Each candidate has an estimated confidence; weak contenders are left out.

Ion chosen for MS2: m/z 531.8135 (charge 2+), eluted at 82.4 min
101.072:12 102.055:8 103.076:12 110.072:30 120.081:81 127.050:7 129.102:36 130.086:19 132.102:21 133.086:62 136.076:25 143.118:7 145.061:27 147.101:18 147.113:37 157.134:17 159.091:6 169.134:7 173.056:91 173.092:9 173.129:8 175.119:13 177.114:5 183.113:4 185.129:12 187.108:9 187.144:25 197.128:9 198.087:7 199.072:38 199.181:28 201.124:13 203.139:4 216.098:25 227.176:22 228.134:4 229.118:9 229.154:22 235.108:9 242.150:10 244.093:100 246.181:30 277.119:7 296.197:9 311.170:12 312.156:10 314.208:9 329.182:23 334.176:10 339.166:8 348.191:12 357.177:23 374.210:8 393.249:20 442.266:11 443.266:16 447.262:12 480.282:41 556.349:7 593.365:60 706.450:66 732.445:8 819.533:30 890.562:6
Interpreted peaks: {"147.113": "y1 +K", "246.181": "y2 +V", "393.249": "y3 +F", "480.282": "y4 +S", "593.365": "y5 +L", "706.450": "y6 +L", "819.533": "y7 +L", "890.562": "y8 +A", "173.056": "b2 +N(+0.98)G", "244.093": "b3 +A", "357.177": "b4 +L", "129.102": "y1-H2O", "130.086": "y1-NH3", "229.154": "y2-NH3", "339.166": "b4-H2O", "145.061": "a2", "216.098": "a3", "329.182": "a4", "157.134": "int AL-CO", "173.129": "int LS-CO", "183.113": "int LS-H2O", "185.129": "int AL", "199.181": "int LL-CO", "201.124": "int LS", "227.176": "int LL", "235.108": "int SF", "242.150": "int GAL", "296.197": "int LLS-H2O", "314.208": "int LLS", "334.176": "int SFV", "348.191": "int LSF", "447.262": "int LSFV", "120.081": "imm F"}
ID: N(+0.98)GALLLSFVK
Certainty: confident
Lower-ranked matches: none
Elemental formula: C50H83N11O14
Monoisotopic mass: 1061.6121 Da
Mass error: +0.3 ppm
Intensity explained: 68%
Bond coverage: 8 of 9
Source protein: Protein purity of essence (poe, Q9VLT5)
Stretches of unproven order: N1-G2

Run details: Biological source: Drosophila melanogaster. Digestion of the proteins employed trypsin. Acquired on Q Exactive with HCD.